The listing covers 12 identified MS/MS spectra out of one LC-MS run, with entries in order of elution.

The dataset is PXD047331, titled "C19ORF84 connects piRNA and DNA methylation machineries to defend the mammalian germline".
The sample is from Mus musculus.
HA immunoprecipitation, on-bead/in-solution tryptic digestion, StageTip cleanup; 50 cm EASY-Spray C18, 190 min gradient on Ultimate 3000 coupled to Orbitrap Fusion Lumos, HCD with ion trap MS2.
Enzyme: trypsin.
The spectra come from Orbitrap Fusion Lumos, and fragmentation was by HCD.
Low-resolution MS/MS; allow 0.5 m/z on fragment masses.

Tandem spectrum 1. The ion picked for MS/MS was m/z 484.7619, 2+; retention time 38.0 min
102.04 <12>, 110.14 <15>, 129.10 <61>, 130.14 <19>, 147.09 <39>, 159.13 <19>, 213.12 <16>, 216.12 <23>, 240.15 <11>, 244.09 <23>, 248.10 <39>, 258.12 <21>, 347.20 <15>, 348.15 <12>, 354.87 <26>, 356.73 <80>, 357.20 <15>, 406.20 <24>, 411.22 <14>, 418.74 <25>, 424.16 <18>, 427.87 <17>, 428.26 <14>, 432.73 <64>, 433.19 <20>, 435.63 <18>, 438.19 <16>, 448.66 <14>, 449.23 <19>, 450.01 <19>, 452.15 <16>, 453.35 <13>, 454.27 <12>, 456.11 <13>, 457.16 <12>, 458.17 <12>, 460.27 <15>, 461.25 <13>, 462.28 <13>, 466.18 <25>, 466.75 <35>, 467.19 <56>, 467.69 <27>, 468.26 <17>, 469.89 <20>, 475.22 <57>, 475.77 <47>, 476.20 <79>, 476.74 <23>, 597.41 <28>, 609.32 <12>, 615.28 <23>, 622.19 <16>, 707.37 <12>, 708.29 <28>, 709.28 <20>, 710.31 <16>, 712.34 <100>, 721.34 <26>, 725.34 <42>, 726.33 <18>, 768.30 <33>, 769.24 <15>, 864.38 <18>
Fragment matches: y1 147.09 | y2 248.10 | y3 347.20 | y4 460.27 | y5 597.41 | y6 725.34 | y7^2 427.87 | b2 244.09 | b5 622.19 | b6 721.34 | y1-H2O 129.10 | y6-H2O 707.37 | a2 216.12 | parent-H2O^2 476.20 | imm H 110.14 | y6+i 726.33
Best match: NEQHLVTK [confident]
PTMs: none
Error: +0.6 ppm

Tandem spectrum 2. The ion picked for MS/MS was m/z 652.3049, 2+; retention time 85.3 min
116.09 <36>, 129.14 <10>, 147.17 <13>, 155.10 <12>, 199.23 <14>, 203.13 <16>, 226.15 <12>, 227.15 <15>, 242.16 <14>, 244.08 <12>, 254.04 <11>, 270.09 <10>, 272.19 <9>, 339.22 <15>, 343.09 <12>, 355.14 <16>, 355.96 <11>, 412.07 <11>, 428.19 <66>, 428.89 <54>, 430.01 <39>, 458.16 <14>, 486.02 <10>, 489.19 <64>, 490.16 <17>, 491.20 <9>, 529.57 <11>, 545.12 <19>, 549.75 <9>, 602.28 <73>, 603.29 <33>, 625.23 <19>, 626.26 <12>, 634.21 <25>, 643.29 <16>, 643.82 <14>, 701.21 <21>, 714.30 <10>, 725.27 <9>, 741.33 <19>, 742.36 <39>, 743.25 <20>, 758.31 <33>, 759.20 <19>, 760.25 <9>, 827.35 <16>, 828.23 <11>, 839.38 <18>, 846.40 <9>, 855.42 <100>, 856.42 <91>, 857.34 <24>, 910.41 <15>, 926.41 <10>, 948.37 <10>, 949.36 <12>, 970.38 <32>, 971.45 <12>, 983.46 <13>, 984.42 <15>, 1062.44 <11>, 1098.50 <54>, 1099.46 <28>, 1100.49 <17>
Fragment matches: y1 116.09 | y5 458.16 | b9 846.40 | y2 or b2 203.13 | b4-H2O or y4-H2O 343.09 | b6 or y6 545.12 | b8-H2O or y8-H2O 741.33 | parent-H2O^2 643.29
Best match: SDASSPTISPASSP [probable]
PTMs: none
Error: +1.0 ppm

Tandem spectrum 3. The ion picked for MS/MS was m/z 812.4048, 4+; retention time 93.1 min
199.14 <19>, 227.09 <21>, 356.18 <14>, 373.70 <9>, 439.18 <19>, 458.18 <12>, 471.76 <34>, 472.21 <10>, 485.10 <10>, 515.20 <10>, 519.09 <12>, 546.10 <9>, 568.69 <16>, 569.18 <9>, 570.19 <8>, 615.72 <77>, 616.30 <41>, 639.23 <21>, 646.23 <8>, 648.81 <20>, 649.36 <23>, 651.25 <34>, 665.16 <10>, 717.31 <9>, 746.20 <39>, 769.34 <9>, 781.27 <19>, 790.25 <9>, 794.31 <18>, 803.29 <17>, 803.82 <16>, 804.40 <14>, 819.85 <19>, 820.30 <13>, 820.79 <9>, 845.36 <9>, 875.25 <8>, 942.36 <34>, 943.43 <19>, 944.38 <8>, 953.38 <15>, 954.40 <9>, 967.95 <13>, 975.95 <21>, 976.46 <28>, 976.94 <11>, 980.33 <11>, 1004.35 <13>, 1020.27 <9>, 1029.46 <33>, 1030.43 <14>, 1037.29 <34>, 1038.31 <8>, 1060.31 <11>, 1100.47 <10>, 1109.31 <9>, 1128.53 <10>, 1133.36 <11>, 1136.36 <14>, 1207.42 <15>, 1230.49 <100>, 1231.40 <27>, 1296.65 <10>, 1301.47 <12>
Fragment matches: y4 458.18 | y6 646.23 | y7 717.31 | y8 845.36 | y9 942.36 | y9^2 471.76 | y10 1029.46 | y11 1128.53 | y13 1296.65 | y13^2 648.81 | b14^2 819.85 | b17^2 975.95 | b17^3 651.25 | b19^2 1060.31 | b21^3 769.34 | b24^2 1301.47 | y9+i 943.43 | y10+i 1030.43
Best match: LHDDEAM[Oxidation]ETEKPLLPSQPAVSPQASTPVSR [probable]
PTMs: oxidation on M7
Error: +0.8 ppm

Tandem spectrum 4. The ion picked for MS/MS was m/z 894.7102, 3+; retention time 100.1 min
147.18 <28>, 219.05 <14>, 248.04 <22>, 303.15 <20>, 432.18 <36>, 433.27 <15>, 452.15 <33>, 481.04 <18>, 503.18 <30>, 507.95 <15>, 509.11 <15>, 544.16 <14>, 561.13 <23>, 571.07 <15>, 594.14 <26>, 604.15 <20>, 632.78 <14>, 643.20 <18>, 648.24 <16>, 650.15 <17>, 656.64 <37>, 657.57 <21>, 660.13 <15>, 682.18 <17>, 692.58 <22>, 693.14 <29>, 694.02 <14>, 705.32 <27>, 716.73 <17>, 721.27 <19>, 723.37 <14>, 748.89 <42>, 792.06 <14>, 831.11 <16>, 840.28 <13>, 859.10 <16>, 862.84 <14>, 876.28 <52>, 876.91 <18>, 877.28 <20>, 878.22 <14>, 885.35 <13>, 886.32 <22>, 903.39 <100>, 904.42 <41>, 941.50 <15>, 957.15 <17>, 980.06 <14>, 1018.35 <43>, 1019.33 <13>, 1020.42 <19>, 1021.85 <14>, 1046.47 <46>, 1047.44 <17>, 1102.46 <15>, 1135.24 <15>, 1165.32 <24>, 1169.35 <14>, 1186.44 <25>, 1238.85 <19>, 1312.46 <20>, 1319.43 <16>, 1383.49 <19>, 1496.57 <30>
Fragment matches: y2 303.15 | y3 432.18 | y4 503.18 | y5 604.15 | y6 705.32 | y8 903.39 | y8^2 452.15 | y9 1018.35 | y10 1165.32 | y11 1312.46 | y11^2 656.64 | y12 1383.49 | y12^2 692.58 | y13 1496.57 | y13^2 748.89 | b2 248.04 | b10 1186.44 | b11^2 650.15 | y8-H2O 885.35 | y8-NH3 886.32 | y15-H2O^2 862.84 | b5-H2O 561.13 | b10-NH3 1169.35 | y3+i 433.27 | y8+i 904.42 | y9+i 1019.33
Best match: SC[Carbamidomethyl]TTESC[Carbamidomethyl]NFVLAM[Oxidation]M[Oxidation]DPTTTAEQR [confident]
PTMs: carbamidomethylation on C2, carbamidomethylation on C7, oxidation on M13 and oxidation on M14
Error: +0.4 ppm

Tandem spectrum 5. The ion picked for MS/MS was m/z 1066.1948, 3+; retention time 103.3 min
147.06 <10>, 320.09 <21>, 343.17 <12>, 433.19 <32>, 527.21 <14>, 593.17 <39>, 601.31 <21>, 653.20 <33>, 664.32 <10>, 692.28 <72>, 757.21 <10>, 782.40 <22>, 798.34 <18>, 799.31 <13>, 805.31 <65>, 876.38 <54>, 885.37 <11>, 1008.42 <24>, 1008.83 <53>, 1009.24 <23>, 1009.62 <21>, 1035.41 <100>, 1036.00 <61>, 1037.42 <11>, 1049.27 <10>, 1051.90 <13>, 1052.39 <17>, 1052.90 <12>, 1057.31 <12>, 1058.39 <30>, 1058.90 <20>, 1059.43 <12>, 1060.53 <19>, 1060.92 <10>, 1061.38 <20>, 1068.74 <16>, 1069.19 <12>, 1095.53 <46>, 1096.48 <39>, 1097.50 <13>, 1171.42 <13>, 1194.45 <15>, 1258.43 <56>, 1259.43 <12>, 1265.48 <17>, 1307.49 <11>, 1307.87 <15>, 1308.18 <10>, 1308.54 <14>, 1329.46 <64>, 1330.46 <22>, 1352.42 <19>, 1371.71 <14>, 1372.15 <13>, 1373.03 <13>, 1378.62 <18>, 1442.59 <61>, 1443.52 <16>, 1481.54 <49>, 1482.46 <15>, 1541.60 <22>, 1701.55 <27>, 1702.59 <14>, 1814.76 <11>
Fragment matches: y5 527.21 | y8 798.34 | y9 885.37 | y11 1095.53 | y14^2 757.21 | y24^2 1307.49 | y29^3 1037.42 | b4 343.17 | b13^2 664.32 | b19^2 1051.90 | a2 147.06 | y28^3 or b29^3 1008.42 | parent-H2O^3 1060.53 | y11+i 1096.48
Best match: SSPALKEDSVDVVLEDC[Carbamidomethyl]KEPLSPSSPPTGR [probable]
PTMs: carbamidomethylation on C17
Error: +0.6 ppm

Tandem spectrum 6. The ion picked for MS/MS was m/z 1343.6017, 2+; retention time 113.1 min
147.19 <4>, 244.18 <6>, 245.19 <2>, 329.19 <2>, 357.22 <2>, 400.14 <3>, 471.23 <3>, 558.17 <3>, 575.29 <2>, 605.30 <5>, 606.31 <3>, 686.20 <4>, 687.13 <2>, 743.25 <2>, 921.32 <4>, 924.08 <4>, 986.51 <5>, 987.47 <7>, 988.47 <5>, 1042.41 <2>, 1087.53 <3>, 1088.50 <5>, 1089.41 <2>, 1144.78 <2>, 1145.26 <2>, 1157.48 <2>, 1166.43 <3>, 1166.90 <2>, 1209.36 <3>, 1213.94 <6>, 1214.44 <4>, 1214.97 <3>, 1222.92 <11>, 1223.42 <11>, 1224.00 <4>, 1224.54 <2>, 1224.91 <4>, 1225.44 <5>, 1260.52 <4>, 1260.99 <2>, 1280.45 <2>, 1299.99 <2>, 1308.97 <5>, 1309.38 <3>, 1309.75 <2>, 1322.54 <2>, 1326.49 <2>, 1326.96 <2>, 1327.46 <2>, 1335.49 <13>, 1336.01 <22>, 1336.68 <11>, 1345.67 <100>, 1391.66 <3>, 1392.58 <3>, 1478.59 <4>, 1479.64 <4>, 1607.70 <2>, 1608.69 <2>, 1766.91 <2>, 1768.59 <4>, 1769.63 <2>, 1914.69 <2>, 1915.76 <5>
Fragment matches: y1 147.19 | y2 244.18 | y3 357.22 | y5 605.30 | y8 986.51 | y9 1087.53 | y15 1766.91 | b4 400.14 | b5 471.23 | b6 558.17 | b7 686.20 | b11 1209.36 | parent-NH3^2 1335.49 | b7+i 687.13
Best match: APAC[Carbamidomethyl]ASQSFC[Carbamidomethyl]ESSSETPFHFTLPK [confident]
PTMs: carbamidomethylation on C4 and carbamidomethylation on C10
Error: +1.8 ppm

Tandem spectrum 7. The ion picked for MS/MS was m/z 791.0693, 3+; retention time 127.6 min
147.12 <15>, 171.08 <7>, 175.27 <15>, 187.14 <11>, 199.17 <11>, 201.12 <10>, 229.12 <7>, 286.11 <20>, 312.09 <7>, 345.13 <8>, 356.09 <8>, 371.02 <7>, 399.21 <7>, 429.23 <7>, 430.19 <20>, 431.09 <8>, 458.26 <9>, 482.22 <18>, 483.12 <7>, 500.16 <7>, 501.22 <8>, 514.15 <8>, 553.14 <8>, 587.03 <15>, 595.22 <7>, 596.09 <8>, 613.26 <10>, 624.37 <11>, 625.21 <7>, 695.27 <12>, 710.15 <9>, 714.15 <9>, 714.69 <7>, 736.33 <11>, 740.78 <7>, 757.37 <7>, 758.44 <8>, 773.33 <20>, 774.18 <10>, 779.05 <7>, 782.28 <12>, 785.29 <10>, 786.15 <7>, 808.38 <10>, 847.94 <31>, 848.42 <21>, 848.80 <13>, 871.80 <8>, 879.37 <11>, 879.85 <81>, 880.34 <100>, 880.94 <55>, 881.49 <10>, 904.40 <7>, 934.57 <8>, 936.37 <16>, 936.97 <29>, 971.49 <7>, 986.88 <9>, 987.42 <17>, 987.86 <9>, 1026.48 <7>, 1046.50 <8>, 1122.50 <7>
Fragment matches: y1 175.27 | y4 430.19 | y10 1046.50 | y16^2 880.34 | y16^3 587.03 | y17^2 936.37 | y18^2 987.42 | b2 171.08 | b3 286.11 | b4 399.21 | b5 500.16 | b6 613.26 | y2-NH3 229.12 | b5-H2O 482.22 | b6-H2O 595.22 | y13^2 or b7 710.15 | y4+i 431.09 | b5-H2O+i 483.12
Best match: AVDLTLPGWGEWGGM[Oxidation]NLKPSAR [probable]
PTMs: oxidation on M15
Error: +3.0 ppm

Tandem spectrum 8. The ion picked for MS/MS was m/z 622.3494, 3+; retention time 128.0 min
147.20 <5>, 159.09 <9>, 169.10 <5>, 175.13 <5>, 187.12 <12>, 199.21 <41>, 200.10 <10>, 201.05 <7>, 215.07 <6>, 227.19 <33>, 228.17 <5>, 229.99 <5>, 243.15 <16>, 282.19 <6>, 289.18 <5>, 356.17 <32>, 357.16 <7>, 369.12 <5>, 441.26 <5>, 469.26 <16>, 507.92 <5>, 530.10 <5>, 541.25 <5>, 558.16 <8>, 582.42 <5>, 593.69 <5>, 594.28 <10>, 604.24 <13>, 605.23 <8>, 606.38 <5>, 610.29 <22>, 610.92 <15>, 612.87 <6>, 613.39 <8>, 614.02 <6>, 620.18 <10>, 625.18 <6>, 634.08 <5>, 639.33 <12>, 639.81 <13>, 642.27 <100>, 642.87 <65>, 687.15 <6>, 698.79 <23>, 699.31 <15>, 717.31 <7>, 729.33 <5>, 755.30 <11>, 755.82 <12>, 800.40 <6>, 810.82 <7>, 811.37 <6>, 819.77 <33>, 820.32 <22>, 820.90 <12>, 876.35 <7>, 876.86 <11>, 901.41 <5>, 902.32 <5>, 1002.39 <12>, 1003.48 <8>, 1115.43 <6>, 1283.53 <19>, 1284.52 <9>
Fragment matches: y1 175.13 | y2 289.18 | y5 687.15 | y6 800.40 | y7 901.41 | y8 1002.39 | y9 1115.43 | y9^2 558.16 | y10^2 594.28 | y11 1283.53 | y11^2 642.27 | y12^2 698.79 | y13^2 755.82 | y14^2 819.77 | y15^2 876.86 | b2 227.19 | b3 356.17 | b4 469.26 | b5 582.42 | a2 199.21 | a4 441.26 | b3+i 357.16 | y8+i 1003.48 | y11+i 1284.52
Best match: ILELLPALTTLM[Oxidation]NHNR [confident]
PTMs: oxidation on M12
Error: +1.2 ppm

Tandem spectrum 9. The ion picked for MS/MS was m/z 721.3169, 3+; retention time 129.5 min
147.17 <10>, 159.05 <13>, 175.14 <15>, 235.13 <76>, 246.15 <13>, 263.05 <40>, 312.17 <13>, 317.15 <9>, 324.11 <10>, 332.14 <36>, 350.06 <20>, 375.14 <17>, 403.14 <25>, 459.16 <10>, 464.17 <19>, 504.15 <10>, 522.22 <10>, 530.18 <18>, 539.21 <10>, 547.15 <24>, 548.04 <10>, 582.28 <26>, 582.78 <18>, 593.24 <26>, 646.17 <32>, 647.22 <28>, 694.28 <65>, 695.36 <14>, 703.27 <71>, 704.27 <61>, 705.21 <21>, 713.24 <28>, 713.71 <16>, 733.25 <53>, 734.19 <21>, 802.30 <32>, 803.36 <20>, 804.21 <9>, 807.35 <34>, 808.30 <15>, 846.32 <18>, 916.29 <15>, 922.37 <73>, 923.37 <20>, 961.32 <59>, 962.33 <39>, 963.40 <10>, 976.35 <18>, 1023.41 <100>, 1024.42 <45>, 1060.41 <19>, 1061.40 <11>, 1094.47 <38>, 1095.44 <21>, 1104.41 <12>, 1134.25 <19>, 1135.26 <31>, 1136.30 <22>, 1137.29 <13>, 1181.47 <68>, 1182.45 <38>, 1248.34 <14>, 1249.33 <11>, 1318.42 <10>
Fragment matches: y1 175.14 | y6 646.17 | y7 703.27 | y8 802.30 | b2 324.11 | b8 1134.25 | b13^2 807.35 | y8+i 803.36
Best match: C[Carbamidomethyl]YC[Carbamidomethyl]FEC[Carbamidomethyl]VDILVGPGTSER [probable]
PTMs: carbamidomethylation on C1, carbamidomethylation on C3 and carbamidomethylation on C6
Error: +0.5 ppm

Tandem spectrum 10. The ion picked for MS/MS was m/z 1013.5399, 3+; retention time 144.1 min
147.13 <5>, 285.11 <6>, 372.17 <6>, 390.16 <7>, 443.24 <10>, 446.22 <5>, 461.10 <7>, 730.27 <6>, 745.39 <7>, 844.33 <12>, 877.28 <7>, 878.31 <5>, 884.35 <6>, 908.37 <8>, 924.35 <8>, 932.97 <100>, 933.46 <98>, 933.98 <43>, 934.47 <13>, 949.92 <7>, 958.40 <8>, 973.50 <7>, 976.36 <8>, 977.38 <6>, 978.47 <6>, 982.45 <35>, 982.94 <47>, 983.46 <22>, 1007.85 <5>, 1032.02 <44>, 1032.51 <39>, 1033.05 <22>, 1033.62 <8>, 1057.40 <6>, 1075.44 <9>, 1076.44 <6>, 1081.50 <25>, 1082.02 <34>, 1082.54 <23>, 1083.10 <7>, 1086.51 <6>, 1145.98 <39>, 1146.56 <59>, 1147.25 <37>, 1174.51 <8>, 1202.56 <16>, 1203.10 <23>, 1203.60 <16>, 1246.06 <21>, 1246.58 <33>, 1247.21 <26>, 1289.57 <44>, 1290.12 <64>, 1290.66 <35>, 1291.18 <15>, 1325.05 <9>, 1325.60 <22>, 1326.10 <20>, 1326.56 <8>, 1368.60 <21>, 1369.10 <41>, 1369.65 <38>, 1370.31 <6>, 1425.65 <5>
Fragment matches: y4 446.22 | y7 745.39 | y8 844.33 | y9 973.50 | y10 1086.51 | y13 1425.65 | y16^2 884.35 | y17^2 932.97 | y18^2 982.94 | y19^2 1032.02 | y20^2 1082.02 | y21^2 1146.56 | y22^2 1203.10 | y23^2 1246.58 | y24^2 1290.12 | y25^2 1325.60 | y26^2 1369.10 | b4 390.16 | b5 461.10 | b9 877.28 | b10 976.36 | b11 1075.44 | b12 1174.51 | b3-H2O 285.11 | b4-H2O 372.17 | b5-H2O 443.24 | b8-H2O 730.27 | b10-H2O 958.40 | b11-H2O 1057.40 | a2 147.13 | parent-H2O^3 1007.85 | b9+i 878.31 | b10+i 977.38 | b11+i 1076.44
Best match: SSQSASSLEVVVPGREPLELEVAVESLAR [confident]
PTMs: none
Error: +1.5 ppm

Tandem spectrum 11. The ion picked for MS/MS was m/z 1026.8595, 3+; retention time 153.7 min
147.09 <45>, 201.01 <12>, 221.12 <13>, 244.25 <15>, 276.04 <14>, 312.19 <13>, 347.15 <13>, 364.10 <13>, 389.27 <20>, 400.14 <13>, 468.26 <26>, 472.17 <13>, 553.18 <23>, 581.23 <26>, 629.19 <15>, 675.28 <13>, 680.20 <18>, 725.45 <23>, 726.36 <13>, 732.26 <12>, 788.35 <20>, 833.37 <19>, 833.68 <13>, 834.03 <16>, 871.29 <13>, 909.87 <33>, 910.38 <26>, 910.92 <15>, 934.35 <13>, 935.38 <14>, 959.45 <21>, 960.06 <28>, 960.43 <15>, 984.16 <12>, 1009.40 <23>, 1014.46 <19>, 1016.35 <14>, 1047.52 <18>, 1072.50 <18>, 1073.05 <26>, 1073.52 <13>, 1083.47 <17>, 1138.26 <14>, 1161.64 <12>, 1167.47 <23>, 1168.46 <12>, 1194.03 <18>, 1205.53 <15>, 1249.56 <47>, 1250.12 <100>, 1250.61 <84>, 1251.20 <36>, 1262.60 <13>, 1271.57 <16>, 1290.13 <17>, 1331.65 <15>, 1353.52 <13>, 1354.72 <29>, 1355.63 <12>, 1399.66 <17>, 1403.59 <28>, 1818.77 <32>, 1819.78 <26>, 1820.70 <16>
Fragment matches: y11 1250.61 | y16 1818.77 | y16^2 909.87 | y17^2 959.45 | y18^2 1016.35 | y19^2 1073.05 | y22^2 1250.12 | y22^3 833.68 | y23^2 1331.65 | y25^2 1403.59 | b5 581.23 | b8 935.38 | b10 1161.64 | b4-H2O 400.14 | b7-H2O 788.35 | a5 553.18 | y16+i 1819.78
Best match: LC[Carbamidomethyl]GSYPQELIVPAWITDKELESVAGFR [probable]
PTMs: carbamidomethylation on C2
Error: +1.1 ppm

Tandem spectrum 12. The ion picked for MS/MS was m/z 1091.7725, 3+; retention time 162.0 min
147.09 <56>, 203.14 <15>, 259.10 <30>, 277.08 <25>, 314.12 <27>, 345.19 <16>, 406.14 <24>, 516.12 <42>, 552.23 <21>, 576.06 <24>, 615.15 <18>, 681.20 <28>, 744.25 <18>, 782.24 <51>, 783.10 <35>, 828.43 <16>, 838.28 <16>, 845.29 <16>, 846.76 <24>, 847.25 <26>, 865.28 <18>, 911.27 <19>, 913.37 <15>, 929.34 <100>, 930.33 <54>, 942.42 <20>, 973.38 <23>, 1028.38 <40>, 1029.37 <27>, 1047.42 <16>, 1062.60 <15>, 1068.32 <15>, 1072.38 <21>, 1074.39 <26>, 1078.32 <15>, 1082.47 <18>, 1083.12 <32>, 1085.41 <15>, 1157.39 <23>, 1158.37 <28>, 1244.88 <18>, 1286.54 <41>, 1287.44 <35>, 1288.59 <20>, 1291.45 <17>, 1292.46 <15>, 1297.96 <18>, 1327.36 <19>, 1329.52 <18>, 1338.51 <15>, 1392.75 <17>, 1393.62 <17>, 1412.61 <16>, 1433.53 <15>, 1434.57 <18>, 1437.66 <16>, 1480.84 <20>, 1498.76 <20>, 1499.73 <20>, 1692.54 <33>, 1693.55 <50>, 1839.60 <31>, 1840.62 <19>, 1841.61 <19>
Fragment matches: y1 147.09 | y3^2 203.14 | y4 552.23 | y5 681.20 | y6 782.24 | y7 929.34 | y8 1028.38 | y9 1157.39 | y10 1286.54 | y11 1433.53 | y14^2 913.37 | b14 1693.55 | b14^2 847.25 | b24^2 1499.73 | y2-NH3 259.10 | y7-H2O 911.27 | b14-H2O^2 or y19^3 838.28 | y7+i 930.33 | y8+i 1029.37 | y10+i 1287.44
Best match: C[Carbamidomethyl]AVSDVEMQEHYDEFFEEVFTEM[Oxidation]EEK [probable]
PTMs: carbamidomethylation on C1 and oxidation on M23
Error: -5.8 ppm